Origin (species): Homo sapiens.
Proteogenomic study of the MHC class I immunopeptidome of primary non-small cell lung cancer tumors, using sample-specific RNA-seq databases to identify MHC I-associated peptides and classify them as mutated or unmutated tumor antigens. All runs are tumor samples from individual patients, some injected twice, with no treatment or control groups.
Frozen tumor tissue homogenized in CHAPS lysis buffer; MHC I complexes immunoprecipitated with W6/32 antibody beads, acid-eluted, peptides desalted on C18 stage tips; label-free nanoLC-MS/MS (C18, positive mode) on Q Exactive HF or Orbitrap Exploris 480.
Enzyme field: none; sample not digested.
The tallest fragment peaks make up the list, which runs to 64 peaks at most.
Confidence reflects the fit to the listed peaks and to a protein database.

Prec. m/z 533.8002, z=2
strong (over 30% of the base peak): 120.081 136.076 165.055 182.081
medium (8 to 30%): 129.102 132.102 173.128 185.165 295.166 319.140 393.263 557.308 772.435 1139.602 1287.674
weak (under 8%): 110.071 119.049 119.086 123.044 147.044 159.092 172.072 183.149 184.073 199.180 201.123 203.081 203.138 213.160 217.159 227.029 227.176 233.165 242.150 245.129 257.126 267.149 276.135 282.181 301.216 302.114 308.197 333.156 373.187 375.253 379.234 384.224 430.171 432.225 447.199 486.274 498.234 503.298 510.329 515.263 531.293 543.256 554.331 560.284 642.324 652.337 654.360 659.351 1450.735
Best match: LVNGFQLLY, 95%
Mods: none; Chemical formula: C52H79N11O13; Matched intensity: 51%; Order not fixed by the main ion series: L1-V2, N3-G4
Explained peaks:
120.081,F immonium
136.076,Y immonium
172.072,int. NG
182.081,y1
185.165,a2
199.180,int. LL-CO
213.160,b2
227.176,int. LL
242.150,int. QL
276.135,int. FQ
295.166,y2
319.140,int. NGF
333.156,int. GFQ
384.224,b4
447.199,int. NGFQ
503.298,a5
531.293,b5
642.324,b6-NH3
659.351,b6
772.435,b7